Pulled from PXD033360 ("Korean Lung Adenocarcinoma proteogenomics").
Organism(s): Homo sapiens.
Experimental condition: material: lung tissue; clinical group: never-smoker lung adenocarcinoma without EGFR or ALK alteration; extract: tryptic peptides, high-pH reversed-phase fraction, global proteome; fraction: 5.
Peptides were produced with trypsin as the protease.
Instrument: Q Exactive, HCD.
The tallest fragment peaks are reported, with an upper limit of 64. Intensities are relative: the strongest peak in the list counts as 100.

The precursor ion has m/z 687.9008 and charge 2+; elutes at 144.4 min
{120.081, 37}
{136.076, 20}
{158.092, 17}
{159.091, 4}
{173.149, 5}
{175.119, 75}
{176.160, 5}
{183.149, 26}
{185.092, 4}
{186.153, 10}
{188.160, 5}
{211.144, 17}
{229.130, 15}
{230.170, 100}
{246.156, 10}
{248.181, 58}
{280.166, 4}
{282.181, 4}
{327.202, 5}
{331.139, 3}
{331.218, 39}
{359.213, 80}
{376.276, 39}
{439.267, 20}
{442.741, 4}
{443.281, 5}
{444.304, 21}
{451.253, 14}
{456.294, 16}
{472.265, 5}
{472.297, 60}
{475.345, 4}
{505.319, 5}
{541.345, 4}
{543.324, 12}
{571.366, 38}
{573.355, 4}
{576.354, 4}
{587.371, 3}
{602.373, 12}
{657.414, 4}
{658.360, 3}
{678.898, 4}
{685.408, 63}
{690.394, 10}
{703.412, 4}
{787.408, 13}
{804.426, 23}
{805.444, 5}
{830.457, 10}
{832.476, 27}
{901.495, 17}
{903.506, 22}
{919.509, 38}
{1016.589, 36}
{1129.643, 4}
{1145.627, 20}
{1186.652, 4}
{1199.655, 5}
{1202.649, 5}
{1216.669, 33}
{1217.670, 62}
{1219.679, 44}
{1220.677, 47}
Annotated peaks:
* 175.119 = y1 +R
* 246.156 = y2 +A
* 456.294 = y4 +PI
* 543.324 = y5 +S
* 690.394 = y6 +F
* 903.506 = y8 +VN
* 1016.589 = y9 +I
* 359.213 = b1 +[TMT6plex]-E
* 472.297 = b2 +I
* 571.366 = b3 +V
* 685.408 = b4 +N
* 832.476 = b5 +F
* 919.509 = b6 +S
* 1129.643 = b8 +PI
* 158.092 = y1-17
* 229.130 = y2-17
* 439.267 = y4-17
* 787.408 = y7-17
* 901.495 = b6-18
* 331.218 = a1
* 444.304 = a2
* 657.414 = a4
* 678.898 = prec-18^2
* 183.149 = int. PI-28
* 185.092 = int. SP
* 211.144 = int. PI
* 282.181 = int. PIA
* 327.202 = int. IVN
* 120.081 = immonium F
* 230.170 = cleaved tag
First choice: [TMT6plex]-EIVNFSPIAR
Est. probability: 0.99
PTMs: a TMT 6/10/11-plex tag on the N-terminus
Formula: C60[13C]4H104N15[15N]O17
Precursor error: +0.0 ppm
Share of listed intensity explained: 63%
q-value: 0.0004
Order not shown by the fragments: P7-I8